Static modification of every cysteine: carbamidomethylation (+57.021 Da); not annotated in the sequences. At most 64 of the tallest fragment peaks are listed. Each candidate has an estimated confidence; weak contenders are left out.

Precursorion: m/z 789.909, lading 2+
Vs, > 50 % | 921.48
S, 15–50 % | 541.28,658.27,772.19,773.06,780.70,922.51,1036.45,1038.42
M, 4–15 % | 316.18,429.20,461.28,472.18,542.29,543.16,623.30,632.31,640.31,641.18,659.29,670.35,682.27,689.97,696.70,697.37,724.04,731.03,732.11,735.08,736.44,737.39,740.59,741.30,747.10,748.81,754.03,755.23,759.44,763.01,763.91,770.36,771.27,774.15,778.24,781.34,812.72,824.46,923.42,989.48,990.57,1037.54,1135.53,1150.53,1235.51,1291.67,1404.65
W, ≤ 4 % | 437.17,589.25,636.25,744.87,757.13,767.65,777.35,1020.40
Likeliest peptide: SVELNDPPGEGPVLR 99%
Modifications: none
Elemental formula: C68H111N19O24
Monoisotopic mass: 1577.8049 Da
Observed mass: 1577.803 Da
Residues whose order the peaks leave open: S1-V2, P8-G9, G11-V13
Peaks accounted for: 541.28 -> y5 | 670.35 -> y6 | 824.46 -> y8 | 921.48 -> y9 | 461.28 -> y9(2+) | 1036.45 -> y10 | 1150.53 -> y11 | 632.31 -> y12(2+) | 696.70 -> y13(2+) | 316.18 -> b3 | 429.20 -> b4 | 658.27 -> b6 | 755.23 -> b7 | 1038.42 -> b10 | 1291.67 -> b13 | 1404.65 -> b14 | 640.31 -> b6-H2O | 1020.40 -> b10-H2O | 780.70 -> p-H2O(2+) | 542.29 -> y5 13C | 659.29 -> b6 13C | 922.51 -> y9 13C | 1037.54 -> y10 13C

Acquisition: Protease: trypsin. Tandem mass spectra were obtained by CID. MS2 resolution: low (0.5 m/z tolerance).